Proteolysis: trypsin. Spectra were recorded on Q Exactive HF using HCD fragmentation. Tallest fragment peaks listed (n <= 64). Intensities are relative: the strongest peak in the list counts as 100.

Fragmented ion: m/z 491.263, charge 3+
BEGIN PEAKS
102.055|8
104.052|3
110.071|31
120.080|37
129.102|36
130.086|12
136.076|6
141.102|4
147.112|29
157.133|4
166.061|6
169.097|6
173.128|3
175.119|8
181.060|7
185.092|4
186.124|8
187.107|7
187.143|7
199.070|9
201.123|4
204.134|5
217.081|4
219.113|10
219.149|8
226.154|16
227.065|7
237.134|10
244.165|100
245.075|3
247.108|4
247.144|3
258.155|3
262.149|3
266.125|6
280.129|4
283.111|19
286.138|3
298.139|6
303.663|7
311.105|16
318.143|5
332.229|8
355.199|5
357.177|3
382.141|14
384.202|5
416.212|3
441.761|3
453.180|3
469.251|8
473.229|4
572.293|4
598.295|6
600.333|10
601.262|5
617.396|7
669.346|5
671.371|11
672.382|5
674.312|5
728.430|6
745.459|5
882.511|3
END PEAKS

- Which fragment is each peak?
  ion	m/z
y1 +K	147.11
y2 +P	244.17
y3^2+ +E	187.11
b2 +RT	258.16
b4 +PN	469.25
b5 +E	598.30
y1-H2O	129.10
y1-NH3	130.09
y2-H2O	226.15
y3-H2O	355.20
immonium E	102.06

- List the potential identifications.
  RTPNETTSVLEPK
Assignment confidence: secure

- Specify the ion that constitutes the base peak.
  m/z 244.165 is identified as y2, representing the last 2 residues (PK), charge 1+.

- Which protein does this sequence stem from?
  Arginine/serine-rich protein PNISR (PNISR, Q8TF01, Homo sapiens), residues 484 to 496.

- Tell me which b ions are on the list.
  b2, b4 and b5.